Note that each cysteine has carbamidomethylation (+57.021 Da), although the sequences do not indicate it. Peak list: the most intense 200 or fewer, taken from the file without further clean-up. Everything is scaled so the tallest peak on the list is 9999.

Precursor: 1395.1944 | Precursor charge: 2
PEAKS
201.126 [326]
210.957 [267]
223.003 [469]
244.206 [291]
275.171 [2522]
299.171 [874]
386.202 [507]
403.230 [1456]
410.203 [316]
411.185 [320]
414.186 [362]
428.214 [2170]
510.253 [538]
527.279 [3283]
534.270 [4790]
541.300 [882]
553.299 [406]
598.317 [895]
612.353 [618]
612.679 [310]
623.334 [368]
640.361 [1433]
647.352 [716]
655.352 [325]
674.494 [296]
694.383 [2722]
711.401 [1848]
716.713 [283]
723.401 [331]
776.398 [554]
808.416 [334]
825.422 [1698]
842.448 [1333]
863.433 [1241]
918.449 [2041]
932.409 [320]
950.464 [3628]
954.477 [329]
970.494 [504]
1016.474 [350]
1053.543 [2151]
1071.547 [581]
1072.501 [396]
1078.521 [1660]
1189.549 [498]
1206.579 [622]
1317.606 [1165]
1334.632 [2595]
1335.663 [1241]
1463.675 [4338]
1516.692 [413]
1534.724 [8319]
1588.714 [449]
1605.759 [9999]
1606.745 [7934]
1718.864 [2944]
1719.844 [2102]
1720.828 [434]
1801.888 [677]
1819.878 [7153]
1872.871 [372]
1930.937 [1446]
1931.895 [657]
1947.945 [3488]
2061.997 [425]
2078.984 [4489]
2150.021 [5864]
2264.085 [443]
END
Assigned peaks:
275.171,y3+ +GAK
403.230,y4+ +Q
534.270,y5+ +M
647.352,y6+ +I
776.398,y7+ +E
863.433,y8+ +S
950.464,y9+ +S
1078.521,y10+ +Q
1206.579,y11+ +Q
1334.632,y12+ +Q
1463.675,y13+ +E
1534.724,y14+ +A
1605.759,y15+ +A
1718.864,y16+ +I
1819.878,y17+ +T
1947.945,y18+ +Q
2078.984,y19+ +M
2150.021,y20+ +A
527.279,b5+
640.361,b6+ +L
711.401,b7+ +A
842.448,b8+ +M
970.494,b9+ +Q
1071.547,b10+ +T
201.126,y2-NH3+
386.202,y4-NH3+
1189.549,y11-NH3+
1317.606,y12-NH3+
1516.692,y14-H2O+
1588.714,y15-NH3+
1801.888,y17-H2O+
1930.937,y18-NH3+
510.253,b5-NH3+
623.334,b6-NH3+
694.383,b7-NH3+
825.422,b8-NH3+
1053.543,b10-H2O+
299.171,NAL internal
428.214,LENA internal
Match: VLENALAMQTIAAEQQQSSEIMQGAK
Estimated confidence: 0.99
Precursor error: +0.3 ppm; Intensity explained: 79%; Cleavages seen: 19 of 25; From protein: Putative glucosamine-1-phosphate N-acetyltransferase (NVIE_006810, A0A060HMT9); Protein positions: 160-185; Species: Nitrososphaera viennensis; Precursor neutral mass: 2788.374 Da; Order taken from the database: V1-A5, G24-K26

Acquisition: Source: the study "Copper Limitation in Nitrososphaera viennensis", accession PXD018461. Taxonomy: Nitrososphaera viennensis EN76. Conditions of this sample: strain: EN76; material: cells; treatment: copper limitation (TETA chelator); time: 13 days; extract: TRIzol protein extract. The proteins had been digested by trypsin. MS used: Q Exactive Plus. These are deconvoluted peaks, so an ion of higher charge, the precursor included, can appear at its 1+ m/z.